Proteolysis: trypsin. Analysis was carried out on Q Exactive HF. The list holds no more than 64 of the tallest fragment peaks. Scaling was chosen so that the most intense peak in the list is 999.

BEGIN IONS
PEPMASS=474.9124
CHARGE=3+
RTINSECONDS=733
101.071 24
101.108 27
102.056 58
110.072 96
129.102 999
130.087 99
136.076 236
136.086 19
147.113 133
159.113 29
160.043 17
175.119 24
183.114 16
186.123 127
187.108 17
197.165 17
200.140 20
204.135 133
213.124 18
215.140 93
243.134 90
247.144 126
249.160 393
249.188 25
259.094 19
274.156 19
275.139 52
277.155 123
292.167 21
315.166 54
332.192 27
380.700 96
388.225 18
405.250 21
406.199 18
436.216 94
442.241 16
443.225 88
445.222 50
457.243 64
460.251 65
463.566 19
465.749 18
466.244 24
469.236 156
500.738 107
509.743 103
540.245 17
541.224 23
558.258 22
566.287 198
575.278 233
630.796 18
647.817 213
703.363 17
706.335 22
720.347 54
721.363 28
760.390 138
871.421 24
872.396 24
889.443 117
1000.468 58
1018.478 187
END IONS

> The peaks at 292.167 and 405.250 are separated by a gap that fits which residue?
The two peaks differ by 113.083; this matches leucine or isoleucine (L/I), residue mass 113.084.

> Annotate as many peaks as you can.
129.10 = y1-H2O | 249.16 = int YI-CO | 136.08 = imm(Y) | 575.28 = y5 | 647.82 = y11++ | 566.29 = y10++ | 1018.48 = y9 | 469.24 = precursor-NH3+++ | 760.39 = y7 | 147.11 = y1 | 204.14 = y2 | 186.12 = y2-H2O | 277.16 = int YI | 889.44 = y8 | 500.74 = y9-H2O++ | 509.74 = y9++ | 130.09 = y1-NH3 | 380.70 = y7++ | 436.22 = y8-H2O++ | 215.14 = int IE-CO | 243.13 = int IE | 443.23 = y4-NH3 | 460.25 = y4 | 102.06 = imm(E) | 1000.47 = y9-H2O | 315.17 = y3-NH3 | 720.35 = b6 | 275.14 = b2-NH3 | 445.22 = y8++ | 332.19 = y3 | 101.11 = a1 | 871.42 = y8-H2O | 101.07 = imm(Q) | 558.26 = y5-NH3 | 405.25 = b3 | 292.17 = b2 | 274.16 = b2-H2O | 259.09 = int EE | 406.20 = int YIE | 388.23 = b3-NH3 | 187.11 = y2-NH3 | 703.36 = y6 | 442.24 = y4-H2O

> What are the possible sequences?
KYIEEGKDQQGK (confidence 0.99)

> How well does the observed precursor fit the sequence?
That is an error of +0.2 ppm, since the calculated m/z is 474.9123.

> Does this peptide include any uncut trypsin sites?
Count: 2. Location: after K1 and K7.

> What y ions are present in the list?
y1, y2, y3, y4, y5, y6, y7, y8, y9, y10 and y11.